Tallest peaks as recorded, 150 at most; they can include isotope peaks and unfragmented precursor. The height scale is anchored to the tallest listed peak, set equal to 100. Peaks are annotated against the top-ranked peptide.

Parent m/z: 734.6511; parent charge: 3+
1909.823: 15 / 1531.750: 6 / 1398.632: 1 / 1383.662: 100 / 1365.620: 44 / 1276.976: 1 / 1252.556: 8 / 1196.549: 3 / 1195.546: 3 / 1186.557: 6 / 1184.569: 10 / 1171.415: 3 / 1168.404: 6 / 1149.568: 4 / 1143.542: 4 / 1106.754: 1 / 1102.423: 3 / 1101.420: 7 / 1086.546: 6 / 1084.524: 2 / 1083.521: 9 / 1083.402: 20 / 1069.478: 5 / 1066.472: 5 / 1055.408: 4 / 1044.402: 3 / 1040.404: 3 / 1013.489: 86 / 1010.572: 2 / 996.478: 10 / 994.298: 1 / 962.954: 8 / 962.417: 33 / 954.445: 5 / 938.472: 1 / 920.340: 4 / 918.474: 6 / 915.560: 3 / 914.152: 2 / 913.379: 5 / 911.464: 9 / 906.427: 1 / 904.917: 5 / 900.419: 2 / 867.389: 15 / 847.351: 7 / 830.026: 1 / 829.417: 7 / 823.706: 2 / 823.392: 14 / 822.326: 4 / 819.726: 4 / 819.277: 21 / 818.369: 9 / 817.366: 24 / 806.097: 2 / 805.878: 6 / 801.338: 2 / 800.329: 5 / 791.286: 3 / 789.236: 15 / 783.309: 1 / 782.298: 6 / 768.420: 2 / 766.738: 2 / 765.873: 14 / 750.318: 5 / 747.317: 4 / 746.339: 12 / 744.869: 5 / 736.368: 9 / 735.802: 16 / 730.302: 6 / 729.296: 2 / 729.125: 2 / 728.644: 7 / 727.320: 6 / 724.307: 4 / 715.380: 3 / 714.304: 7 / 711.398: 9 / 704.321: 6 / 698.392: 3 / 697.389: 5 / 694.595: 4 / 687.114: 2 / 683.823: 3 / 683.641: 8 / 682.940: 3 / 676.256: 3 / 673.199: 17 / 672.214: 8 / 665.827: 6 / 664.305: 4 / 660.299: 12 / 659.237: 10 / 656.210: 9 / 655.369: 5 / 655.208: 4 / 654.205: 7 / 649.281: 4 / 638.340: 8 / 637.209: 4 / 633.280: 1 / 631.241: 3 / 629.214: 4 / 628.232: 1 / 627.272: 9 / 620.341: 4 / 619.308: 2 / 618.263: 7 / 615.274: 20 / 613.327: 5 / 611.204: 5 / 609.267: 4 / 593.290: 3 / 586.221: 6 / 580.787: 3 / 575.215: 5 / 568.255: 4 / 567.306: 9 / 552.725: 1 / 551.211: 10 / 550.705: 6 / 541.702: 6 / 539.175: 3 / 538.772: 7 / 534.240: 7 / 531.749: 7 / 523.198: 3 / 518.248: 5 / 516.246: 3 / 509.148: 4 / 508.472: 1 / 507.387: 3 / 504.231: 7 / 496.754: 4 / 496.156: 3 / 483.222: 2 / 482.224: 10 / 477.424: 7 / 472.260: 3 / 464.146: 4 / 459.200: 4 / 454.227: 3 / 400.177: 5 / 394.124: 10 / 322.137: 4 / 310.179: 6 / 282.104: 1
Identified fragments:
* 394.124 = b3
* 504.231 = y5
* 509.148 = DDYD internal
* 539.175 = b4-H2O
* 593.290 = y12^2
* 618.263 = y6
* 654.205 = b5-H2O
* 655.208 = b5-H2O+i
* 672.214 = b5
* 683.823 = y14-NH3^2
* 728.644 = precursor-H2O^3
* 729.296 = y7-NH3
* 746.339 = y7
* 765.873 = y15^2
* 791.286 = a6
* 800.329 = y8-NH3
* 801.338 = y8-NH3+i
* 817.366 = y8
* 818.369 = y8+i
* 819.277 = b6
* 823.392 = y16^2
* 904.917 = y17^2
* 962.417 = y18^2
* 996.478 = y10-NH3
* 1013.489 = y10
* 1383.662 = y14
Peptide matches:
1. YDDYDFPTTAPVAQNGHPGH | 99%
Modified residues: none; Elemental formula: C98H132N26O33; Calculated mass: 2200.9450 Da; Precursor mass error: -6.1 ppm; Intensity explained: 37%; Protein match: CRAL-TRIO domain-containing protein (PDIGIT_LOCUS12139, A0A9W4UQL7); Location: 17-36; Taxon: Periconia digitata; Peptide ends: one end was not made by the enzyme; Stretches of unproven order: Y1-D2, P7-T8, T9-A10, P11-V12, G16-H20

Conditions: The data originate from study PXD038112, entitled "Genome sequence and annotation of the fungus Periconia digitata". The sample originates from Periconia digitata. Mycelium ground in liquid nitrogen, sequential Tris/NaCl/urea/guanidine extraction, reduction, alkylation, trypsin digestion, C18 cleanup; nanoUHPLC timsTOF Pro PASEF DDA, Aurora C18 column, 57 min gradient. Digested with trypsin. These spectra were measured on timsTOF Pro.